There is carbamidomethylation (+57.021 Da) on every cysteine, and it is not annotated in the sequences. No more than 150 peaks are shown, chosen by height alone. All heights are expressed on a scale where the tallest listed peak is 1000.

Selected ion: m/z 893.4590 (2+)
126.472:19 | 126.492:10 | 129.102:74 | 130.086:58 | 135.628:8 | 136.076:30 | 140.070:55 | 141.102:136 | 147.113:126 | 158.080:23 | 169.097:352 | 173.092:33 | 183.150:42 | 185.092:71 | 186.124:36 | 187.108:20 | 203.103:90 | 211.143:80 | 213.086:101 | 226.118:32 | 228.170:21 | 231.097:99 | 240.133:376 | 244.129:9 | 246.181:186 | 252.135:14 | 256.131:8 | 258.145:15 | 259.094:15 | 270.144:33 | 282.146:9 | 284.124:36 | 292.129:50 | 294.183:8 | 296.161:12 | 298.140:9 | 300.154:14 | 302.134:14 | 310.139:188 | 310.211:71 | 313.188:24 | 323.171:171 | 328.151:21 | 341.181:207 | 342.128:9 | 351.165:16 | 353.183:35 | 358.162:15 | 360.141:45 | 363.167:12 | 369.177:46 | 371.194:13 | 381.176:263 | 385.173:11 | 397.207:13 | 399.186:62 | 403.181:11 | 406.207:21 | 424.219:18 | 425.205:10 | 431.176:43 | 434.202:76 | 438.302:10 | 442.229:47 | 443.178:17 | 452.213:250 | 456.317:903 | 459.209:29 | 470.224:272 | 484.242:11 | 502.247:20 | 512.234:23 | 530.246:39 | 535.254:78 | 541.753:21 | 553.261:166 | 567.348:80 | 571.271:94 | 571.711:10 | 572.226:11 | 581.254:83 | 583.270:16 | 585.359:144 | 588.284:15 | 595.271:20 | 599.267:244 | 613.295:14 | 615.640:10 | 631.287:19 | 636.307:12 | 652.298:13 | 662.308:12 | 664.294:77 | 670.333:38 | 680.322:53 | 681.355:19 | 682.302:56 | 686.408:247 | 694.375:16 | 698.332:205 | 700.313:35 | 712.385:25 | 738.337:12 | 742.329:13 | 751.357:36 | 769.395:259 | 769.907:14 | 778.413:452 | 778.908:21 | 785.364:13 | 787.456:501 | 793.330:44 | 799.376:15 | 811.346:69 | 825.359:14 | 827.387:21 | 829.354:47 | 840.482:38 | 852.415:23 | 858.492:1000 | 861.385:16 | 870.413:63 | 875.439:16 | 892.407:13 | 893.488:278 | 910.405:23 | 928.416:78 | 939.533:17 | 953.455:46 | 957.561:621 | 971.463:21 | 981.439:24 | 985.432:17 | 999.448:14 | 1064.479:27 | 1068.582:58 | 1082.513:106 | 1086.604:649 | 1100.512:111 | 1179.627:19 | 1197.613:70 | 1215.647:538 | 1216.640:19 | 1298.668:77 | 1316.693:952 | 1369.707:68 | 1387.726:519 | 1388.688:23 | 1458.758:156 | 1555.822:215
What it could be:
- ETPAATEEVATTEPIVK [very strong]
Calculated monoisotopic mass: 1784.9044 Da
Mass error: -0.5 ppm
Protein: PH domain-containing protein (SMACR_00211, A0A8S9A1B3)
Protein positions: 260-276
Measured neutral mass: 1784.903 Da
Peptide ends: one end was not made by the enzyme
Order not shown by the fragments: E1-T2, P14-I15
Ions assigned:
m/z 129.102: y1-H2O
m/z 130.086: y1-NH3
m/z 141.102: int. PA-CO
m/z 147.113: y1
m/z 169.097: int. PA
m/z 173.092: int. AT
m/z 183.150: int. PI-CO
m/z 203.103: a2
m/z 211.143: int. PI
m/z 213.086: b2-H2O
m/z 226.118: int. AAT-H2O
m/z 228.170: y2-H2O
m/z 231.097: b2
m/z 240.133: int. PAA
m/z 244.129: int. AAT
m/z 246.181: y2
m/z 252.135: int. TPA-H2O
m/z 259.094: int. EE
m/z 270.144: int. TPA
m/z 284.124: int. ATE-H2O
m/z 300.154: a3
m/z 302.134: int. ATE
m/z 310.139: b3-H2O
m/z 310.211: int. PIV
m/z 328.151: b3
m/z 341.181: int. TPAA
m/z 342.128: int. TEE-H2O
m/z 358.162: int. EEV
m/z 360.141: int. TEE
m/z 371.194: a4
m/z 381.176: b4-H2O
m/z 399.186: b4
m/z 403.181: int. ATTE
m/z 431.176: int. ATEE
m/z 442.229: a5
m/z 452.213: b5-H2O
m/z 456.317: y4
m/z 459.209: int. TEEV
m/z 470.224: b5
m/z 553.261: b6-H2O
m/z 567.348: y5-H2O
m/z 571.271: b6
m/z 585.359: y5
m/z 599.267: int. PAATEE
m/z 682.302: b7-H2O
m/z 686.408: y6
m/z 694.375: y13++
m/z 700.313: b7
m/z 769.907: y15-NH3++
m/z 778.413: y15++
m/z 778.908: y15++ M+1
m/z 787.456: y7
m/z 811.346: b8-H2O
m/z 829.354: b8
m/z 840.482: y8-H2O
m/z 858.492: y8
m/z 910.405: b9-H2O
m/z 928.416: b9
m/z 957.561: y9
m/z 1068.582: y10-H2O
m/z 1086.604: y10
m/z 1100.512: b11
m/z 1215.647: y11
m/z 1316.693: y12
m/z 1369.707: y13-H2O
m/z 1387.726: y13
m/z 1458.758: y14
m/z 1555.822: y15

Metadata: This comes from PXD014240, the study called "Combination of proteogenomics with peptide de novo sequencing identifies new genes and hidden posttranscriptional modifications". Source organism: Sordaria macrospora. Experimental condition: strain: R19027 (wild type); genotype: wild type; genome: PRJNA391581; material: mycelium; time: 7 days; medium: BMM liquid medium; method: trypsin digestion, pH 8. The enzyme used for digestion was trypsin.